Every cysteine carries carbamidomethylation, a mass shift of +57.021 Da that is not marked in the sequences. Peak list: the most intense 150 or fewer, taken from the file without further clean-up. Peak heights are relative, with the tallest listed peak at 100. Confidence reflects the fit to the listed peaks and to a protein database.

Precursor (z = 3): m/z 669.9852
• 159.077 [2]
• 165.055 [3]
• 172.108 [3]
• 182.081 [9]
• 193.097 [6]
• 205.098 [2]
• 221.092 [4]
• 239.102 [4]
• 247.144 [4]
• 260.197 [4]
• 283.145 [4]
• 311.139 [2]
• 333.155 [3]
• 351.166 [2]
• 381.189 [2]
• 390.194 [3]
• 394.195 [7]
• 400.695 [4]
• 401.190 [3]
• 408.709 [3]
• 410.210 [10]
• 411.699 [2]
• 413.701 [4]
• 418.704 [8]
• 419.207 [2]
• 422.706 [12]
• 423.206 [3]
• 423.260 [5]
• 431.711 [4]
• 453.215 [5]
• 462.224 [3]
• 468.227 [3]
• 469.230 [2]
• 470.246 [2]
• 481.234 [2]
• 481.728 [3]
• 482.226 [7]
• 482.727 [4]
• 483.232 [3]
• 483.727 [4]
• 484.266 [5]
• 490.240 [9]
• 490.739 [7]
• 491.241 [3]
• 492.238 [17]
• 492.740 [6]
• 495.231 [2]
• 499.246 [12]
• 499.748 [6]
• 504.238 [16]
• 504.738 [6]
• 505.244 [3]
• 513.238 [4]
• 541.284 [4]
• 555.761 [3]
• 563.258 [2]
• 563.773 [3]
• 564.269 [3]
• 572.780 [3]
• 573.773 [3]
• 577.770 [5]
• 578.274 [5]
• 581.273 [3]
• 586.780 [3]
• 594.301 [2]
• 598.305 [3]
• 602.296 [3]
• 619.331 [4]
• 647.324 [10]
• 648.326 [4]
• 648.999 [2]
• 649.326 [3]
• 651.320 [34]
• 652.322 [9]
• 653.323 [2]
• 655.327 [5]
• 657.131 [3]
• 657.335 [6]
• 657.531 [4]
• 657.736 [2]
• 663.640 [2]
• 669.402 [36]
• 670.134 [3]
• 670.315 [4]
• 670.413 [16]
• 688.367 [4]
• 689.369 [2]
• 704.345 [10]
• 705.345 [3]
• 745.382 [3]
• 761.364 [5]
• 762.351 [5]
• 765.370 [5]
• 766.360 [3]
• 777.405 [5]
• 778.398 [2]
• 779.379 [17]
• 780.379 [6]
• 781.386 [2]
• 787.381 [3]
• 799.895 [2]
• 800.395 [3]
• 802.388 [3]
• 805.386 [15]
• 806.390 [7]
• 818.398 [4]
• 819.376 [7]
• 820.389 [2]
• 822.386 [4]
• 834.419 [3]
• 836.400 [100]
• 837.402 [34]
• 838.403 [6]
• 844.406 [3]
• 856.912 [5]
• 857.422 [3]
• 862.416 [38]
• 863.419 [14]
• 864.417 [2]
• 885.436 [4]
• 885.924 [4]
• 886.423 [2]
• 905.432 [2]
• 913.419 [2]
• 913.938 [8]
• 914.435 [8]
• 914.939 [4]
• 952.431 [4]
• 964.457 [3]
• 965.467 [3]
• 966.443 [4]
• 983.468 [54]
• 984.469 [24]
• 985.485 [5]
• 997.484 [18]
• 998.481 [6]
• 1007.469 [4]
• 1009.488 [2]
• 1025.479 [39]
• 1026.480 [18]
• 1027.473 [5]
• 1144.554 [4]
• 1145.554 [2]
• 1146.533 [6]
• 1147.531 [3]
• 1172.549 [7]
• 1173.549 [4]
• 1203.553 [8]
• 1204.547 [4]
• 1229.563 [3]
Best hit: GGGR[+28.0313]GAYGTGYFGQGR[+28.0313]GGGGY
Match probability: 0.80
Precursor neutral mass: 2006.934 Da
Fragment ions: y1 at 182.081; y2 at 239.102; y6 at 594.301; y7 at 651.320; y8 at 779.379; y8(2+) at 390.194; y9 at 836.400; y9(2+) at 418.704; y10 at 983.468; y10(2+) at 492.238; y11 at 1146.533; y11(2+) at 573.773; y12 at 1203.553; b6 at 484.266; b7 at 647.324; b8 at 704.345; b9 at 805.386; b10 at 862.416; b10(2+) at 431.711; b11 at 1025.479; b11(2+) at 513.238; b12 at 1172.549; b12(2+) at 586.780; b13 at 1229.563; b16(2+) at 799.895; b18(2+) at 856.912; b19(2+) at 885.436; b20(2+) at 913.938; y2-H2O at 221.092; y8-NH3 at 762.351; y9-NH3 at 819.376; y10-NH3 at 966.443; y10-NH3(2+) at 483.727; b9-H2O at 787.381; b9-H2O(2+) at 394.195; b10-H2O at 844.406; b10-H2O(2+) at 422.706; b11-H2O at 1007.469; b11-H2O(2+) at 504.238; b12-H2O(2+) at 577.770; b20-NH3(2+) at 905.432; a7 at 619.331; a9 at 777.405; a10 at 834.419; a11 at 997.484; a12 at 1144.554; internal-GT at 159.077; internal-FG at 205.098; internal-YF-CO at 283.145; internal-YF at 311.139; internal-FGQ at 333.155; y9(2+) 13C at 419.207; b10-H2O(2+) 13C at 423.206; y10(2+) 13C at 492.740; b11-H2O(2+) 13C at 504.738; b11-H2O(2+) 13C2 at 505.244; b12-H2O(2+) 13C at 578.274; b7 13C at 648.326; b7 13C2 at 649.326; y7 13C at 652.322; y7 13C2 at 653.323; b8 13C at 705.345; y8 13C at 780.379; y8 13C2 at 781.386; b16(2+) 13C at 800.395; b9 13C at 806.390; y9 13C at 837.402; y9 13C2 at 838.403; b10 13C at 863.419; b10 13C2 at 864.417; b20(2+) 13C at 914.435; b20(2+) 13C2 at 914.939; y10 13C at 984.469; a11 13C at 998.481; b11 13C at 1026.480; a12 13C at 1145.554; y11 13C at 1147.531; b12 13C at 1173.549; y12 13C at 1204.547

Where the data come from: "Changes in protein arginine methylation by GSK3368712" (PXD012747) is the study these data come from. The sample was sourced from Homo sapiens. The study asks how inhibiting Type I protein arginine methyltransferases with GSK3368712 changes arginine methylation in cancer cell lines. Cells were treated with DMSO, GSK3368712, the PRMT5 inhibitor GSK3203591 or both for 4 days. Methylated peptides were enriched with antibodies against monomethyl, asymmetric dimethyl and symmetric dimethyl arginine. Proteins were proteolysed with trypsin. Acquired with HCD fragmentation.